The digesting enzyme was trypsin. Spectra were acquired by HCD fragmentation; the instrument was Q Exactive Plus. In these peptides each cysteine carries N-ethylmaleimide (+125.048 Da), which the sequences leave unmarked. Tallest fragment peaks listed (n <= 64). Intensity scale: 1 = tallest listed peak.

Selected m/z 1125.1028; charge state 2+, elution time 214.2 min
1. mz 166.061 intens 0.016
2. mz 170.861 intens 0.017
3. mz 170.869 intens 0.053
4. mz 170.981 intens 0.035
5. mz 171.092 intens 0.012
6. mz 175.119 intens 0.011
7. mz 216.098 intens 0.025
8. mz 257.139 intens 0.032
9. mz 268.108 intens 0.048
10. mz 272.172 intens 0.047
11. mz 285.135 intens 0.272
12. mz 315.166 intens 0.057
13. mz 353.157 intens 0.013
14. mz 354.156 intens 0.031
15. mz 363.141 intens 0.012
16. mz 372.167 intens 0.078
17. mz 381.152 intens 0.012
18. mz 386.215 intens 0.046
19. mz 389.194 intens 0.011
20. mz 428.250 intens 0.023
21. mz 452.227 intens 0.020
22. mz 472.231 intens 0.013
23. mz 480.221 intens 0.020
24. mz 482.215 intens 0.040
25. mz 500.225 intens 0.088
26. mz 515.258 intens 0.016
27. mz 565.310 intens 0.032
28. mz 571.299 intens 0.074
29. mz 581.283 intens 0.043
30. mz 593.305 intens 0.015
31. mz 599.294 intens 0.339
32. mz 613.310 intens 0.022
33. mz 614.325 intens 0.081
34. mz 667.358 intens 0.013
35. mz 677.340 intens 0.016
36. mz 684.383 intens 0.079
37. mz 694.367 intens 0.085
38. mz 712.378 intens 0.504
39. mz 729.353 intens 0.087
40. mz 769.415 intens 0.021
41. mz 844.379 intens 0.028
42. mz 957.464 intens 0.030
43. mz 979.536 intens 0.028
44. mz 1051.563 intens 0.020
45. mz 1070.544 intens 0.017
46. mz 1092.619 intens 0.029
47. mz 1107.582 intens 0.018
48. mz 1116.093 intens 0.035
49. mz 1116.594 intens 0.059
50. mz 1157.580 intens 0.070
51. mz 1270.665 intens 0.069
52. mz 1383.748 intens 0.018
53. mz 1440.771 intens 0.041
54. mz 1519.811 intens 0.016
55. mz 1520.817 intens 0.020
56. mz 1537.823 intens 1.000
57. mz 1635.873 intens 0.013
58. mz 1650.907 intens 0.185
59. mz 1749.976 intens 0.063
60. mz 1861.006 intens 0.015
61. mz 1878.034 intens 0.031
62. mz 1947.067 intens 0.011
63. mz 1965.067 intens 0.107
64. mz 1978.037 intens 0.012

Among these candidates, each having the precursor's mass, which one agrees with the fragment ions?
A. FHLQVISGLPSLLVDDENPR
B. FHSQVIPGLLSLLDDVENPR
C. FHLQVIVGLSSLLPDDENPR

B, FHSQVIPGLLSLLDDVENPR.

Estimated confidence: 99%
Ions assigned: 1537.823 (y14), 712.378 (b6), 599.294 (b5), 285.135 (b2), 1650.907 (y15), 1965.067 (y18), 500.225 (b4), 729.353 (y6), 694.367 (b6-18), 614.325 (y5), 684.383 (a6), 372.167 (b3), 571.299 (a5), 1157.580 (y10), 1270.665 (y11), 1749.976 (y16), 1116.594 (precursor-17^2+), 315.166 (internal-SQV), 272.172 (y2), 386.215 (y3), 581.283 (b5-18), 1440.771 (y13), 482.215 (b4-18), 1116.093 (precursor-18^2+), 257.139 (a2), 1878.034 (y17), 354.156 (b3-18), 957.464 (y8), 1092.619 (b10), 979.536 (b9), 844.379 (y7), 216.098 (internal-SQ), 428.250 (internal-SQVI), 769.415 (y14^2+), 452.227 (internal-HSQV), 1051.563 (y19^2+), 1520.817 (y14-18 13C), 1383.748 (y12), 1070.544 (y9), 515.258 (y4), 1519.811 (y14-18), 1861.006 (y17-17), 353.157 (internal-HSQ), 1635.873 (b15), 472.231 (a4), 1978.037 (b18), 175.119 (y1), 1947.067 (y18-18)